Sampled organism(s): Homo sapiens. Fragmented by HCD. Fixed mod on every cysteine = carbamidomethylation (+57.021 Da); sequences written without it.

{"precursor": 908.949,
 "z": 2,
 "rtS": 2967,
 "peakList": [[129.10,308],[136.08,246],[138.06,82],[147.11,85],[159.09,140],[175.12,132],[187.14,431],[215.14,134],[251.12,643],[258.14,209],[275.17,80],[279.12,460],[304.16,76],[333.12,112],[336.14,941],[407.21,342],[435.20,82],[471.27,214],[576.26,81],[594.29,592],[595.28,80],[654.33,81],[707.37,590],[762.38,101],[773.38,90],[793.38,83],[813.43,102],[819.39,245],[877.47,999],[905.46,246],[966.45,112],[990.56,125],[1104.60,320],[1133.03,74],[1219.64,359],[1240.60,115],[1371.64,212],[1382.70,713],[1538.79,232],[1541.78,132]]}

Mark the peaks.
147.11: y(1)
594.29: y(5)
707.37: y(6)
877.47: y(8)
990.56: y(9)
1104.60: y(10)
1219.64: y(11)
1382.70: y(12)
1538.79: y(14)
279.12: b(2)
336.14: b(3)
129.10: y(1)-H2O
258.14: y(2)-H2O
251.12: a(2)
304.16: internal-FGV
136.08: immonium Y

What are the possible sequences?
MFGVYDNIGILGNFEK (prob. 99%)

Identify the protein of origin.
Large ribosomal subunit protein mL51 (MRPL51, Q4U2R6), residues 53 to 68.

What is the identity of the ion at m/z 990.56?
The annotation at m/z 990.56 is y(9), which stands for the last 9 residues (IGILGNFEK), charge 1+.

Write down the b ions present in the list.
b2 and b3.